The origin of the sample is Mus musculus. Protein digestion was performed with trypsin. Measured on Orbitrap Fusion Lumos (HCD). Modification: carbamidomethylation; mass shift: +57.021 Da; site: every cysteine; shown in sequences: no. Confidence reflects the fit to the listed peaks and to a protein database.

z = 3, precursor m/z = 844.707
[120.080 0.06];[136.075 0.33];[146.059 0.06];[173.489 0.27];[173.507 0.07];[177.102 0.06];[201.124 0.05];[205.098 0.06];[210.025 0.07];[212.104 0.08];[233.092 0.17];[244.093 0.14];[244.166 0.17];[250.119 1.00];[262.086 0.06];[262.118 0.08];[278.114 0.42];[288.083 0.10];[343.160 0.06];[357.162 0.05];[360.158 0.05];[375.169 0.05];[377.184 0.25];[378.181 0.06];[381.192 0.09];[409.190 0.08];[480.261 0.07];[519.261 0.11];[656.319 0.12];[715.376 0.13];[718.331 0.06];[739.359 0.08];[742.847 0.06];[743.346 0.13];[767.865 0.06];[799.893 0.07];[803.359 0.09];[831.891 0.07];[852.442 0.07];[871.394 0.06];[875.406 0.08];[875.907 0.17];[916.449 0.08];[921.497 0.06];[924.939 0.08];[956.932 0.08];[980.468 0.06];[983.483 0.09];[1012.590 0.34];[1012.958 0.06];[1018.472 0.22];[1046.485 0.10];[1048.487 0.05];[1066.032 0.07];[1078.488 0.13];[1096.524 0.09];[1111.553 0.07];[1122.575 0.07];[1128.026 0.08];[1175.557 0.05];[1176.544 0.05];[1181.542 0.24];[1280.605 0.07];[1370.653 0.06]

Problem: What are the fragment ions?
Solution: 244.166 is y2+; 519.261 is y4+; 656.319 is y5+; 803.359 is y6+; 916.449 is y7+; 1175.557 is y9+; 831.891 is y13++; 875.406 is y14++; 956.932 is y15++; 1078.488 is y17++; 1128.026 is y18++; 278.114 is b2+; 377.184 is b3+; 739.359 is y6-CH4SO+; 852.442 is y7-CH4SO+; 983.483 is y8-CH4SO+; 1111.553 is y9-CH4SO+; 1370.653 is y11-CH4SO+; 360.158 is b3-NH3+; 250.119 is a2+; 244.093 is internal DQ; 136.075 is immonium Y

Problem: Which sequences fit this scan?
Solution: NYVDQYSEVCVQMLM[Oxidation]HM[Oxidation]QPK
Confidence in the match: secure

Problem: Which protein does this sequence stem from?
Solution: Prosaposin (Psap, Q8BFQ1), residues 242 to 261.

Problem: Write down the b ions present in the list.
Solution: b2 and b3.

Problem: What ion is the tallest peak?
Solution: It is a2+ at m/z 250.119: the first 2 residues (NY), charge 1+, minus CO.

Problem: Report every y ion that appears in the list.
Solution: y2, y4, y5, y6, y7, y9, y13, y14, y15, y17 and y18.